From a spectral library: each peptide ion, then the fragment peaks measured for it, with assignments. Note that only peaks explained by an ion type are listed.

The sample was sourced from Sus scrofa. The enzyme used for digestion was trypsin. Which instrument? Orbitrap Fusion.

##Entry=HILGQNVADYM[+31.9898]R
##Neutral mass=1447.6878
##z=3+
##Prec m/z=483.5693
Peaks
• ion at 136.077, 16 = imm(Y)
• ion at 158.094, 6 = y1-NH3
• ion at 159.078, 3 = int AD-CO
• ion at 175.120, 30 = y1
• ion at 187.073, 3 = int AD
• ion at 223.157, 18 = a2
• ion at 251.105, 5 = int DY-CO
• ion at 251.152, 27 = b2
• ion at 275.166, 3 = b5 2+
• ion at 279.100, 3 = int DY
• ion at 300.133, 3 = int GQN
• ion at 321.125, 11 = y2-NH3
• ion at 327.105, 6 = int YM[+31.9898]
• ion at 338.153, 6 = y2
• ion at 346.227, 22 = b3-H2O
• ion at 364.238, 16 = b3
• ion at 413.222, 3 = int LGQN
• ion at 421.260, 16 = b4
• ion at 501.218, 60 = y3
• ion at 549.321, 33 = b5
• ion at 599.219, 4 = y4-NH3
• ion at 616.246, 46 = y4
• ion at 635.372, 8 = a6
• ion at 663.365, 53 = b6
• ion at 670.262, 3 = y5-NH3
• ion at 687.284, 100 = y5
• ion at 786.351, 5 = y6
$$$$
Confidence in the match: 90%

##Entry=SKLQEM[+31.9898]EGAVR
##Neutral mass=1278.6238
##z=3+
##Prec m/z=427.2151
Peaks
• ion at 129.068, 5 = int GA
• ion at 143.120, 4 = int AV-CO
• ion at 158.094, 8 = y1-NH3
• ion at 171.115, 5 = int AV
• ion at 175.121, 49 = y1
• ion at 187.073, 2 = int EG
• ion at 198.126, 7 = b2-H2O
• ion at 216.137, 21 = b2
• ion at 228.137, 3 = int GAV
• ion at 230.117, 3 = int QE-CO
• ion at 240.101, 4 = int QE-H2O
• ion at 242.153, 11 = int LQ
• ion at 242.191, 3 = int KL
• ion at 257.164, 11 = y2-NH3
• ion at 258.112, 8 = int QE
• ion at 265.089, 8 = int EM[+31.9898]-CO
• ion at 274.191, 29 = y2
• ion at 275.073, 16 = int EM[+31.9898]-H2O
• ion at 293.084, 13 = int EM[+31.9898]
• ion at 311.212, 13 = b3-H2O
• ion at 328.203, 3 = y3-NH3
• ion at 329.223, 10 = b3
• ion at 345.229, 22 = y3
• ion at 350.106, 7 = int M[+31.9898]EG
• ion at 371.199, 3 = int LQE
• ion at 385.223, 4 = y4-NH3
• ion at 402.251, 100 = y4
• ion at 421.145, 4 = int QEM[+31.9898]
• ion at 440.255, 7 = b4-NH3
• ion at 457.282, 4 = b4
• ion at 467.217, 5 = y8-H2O 2+
• ion at 513.284, 26 = y5-H2O
• ion at 531.295, 50 = y5
• ion at 569.304, 8 = b5-NH3
• ion at 586.325, 4 = b5
• ion at 676.314, 5 = y6-H2O
• ion at 694.326, 25 = y6
• ion at 732.333, 4 = b6-NH3
• ion at 805.363, 7 = y7-H2O
• ion at 823.371, 15 = y7
• ion at 934.405, 10 = y8-NH3
• ion at 951.428, 4 = y8
$$$$
Confidence in the match: 85%

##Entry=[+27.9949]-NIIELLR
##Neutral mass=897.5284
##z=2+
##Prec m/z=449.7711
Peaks
• ion at 143.046, 1 = b1
• ion at 158.094, 4 = y1-NH3
• ion at 175.120, 32 = y1
• ion at 199.182, 4 = int II-CO
• ion at 215.141, 7 = int IE-CO
• ion at 225.126, 2 = int IE-H2O
• ion at 227.177, 3 = int II
• ion at 228.136, 23 = a2
• ion at 238.121, 15 = b2-H2O
• ion at 243.136, 15 = int IE
• ion at 256.132, 24 = b2
• ion at 271.179, 13 = y2-NH3
• ion at 288.205, 9 = y2
• ion at 341.221, 1 = a3
• ion at 356.222, 5 = int IIE
• ion at 369.216, 4 = b3
• ion at 401.291, 33 = y3
• ion at 480.252, 2 = b4-H2O
• ion at 512.324, 13 = y4-H2O
• ion at 530.335, 100 = y4
• ion at 626.393, 2 = y5-NH3
• ion at 643.420, 79 = y5
$$$$
Confidence in the match: 85%

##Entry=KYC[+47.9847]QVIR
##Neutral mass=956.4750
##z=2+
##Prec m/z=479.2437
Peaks
• ion at 112.088, 2 = imm(R-NH3)
• ion at 136.077, 7 = imm(Y)
• ion at 158.094, 7 = y1-NH3
• ion at 175.121, 100 = y1
• ion at 200.142, 3 = int QV-CO
• ion at 228.137, 4 = int QV
• ion at 271.180, 7 = y2-NH3
• ion at 274.158, 4 = b2-H2O
• ion at 275.142, 5 = b2-NH3
• ion at 288.207, 88 = y2
• ion at 292.169, 36 = b2
• ion at 387.277, 50 = y3
• ion at 443.165, 12 = b3
• ion at 497.327, 5 = y4-H2O
• ion at 498.311, 11 = y4-NH3
• ion at 515.336, 32 = y4
• ion at 554.200, 6 = b4-NH3
• ion at 571.226, 37 = b4
• ion at 642.295, 2 = a5
• ion at 670.293, 5 = b5
$$$$
Confidence in the match: 90%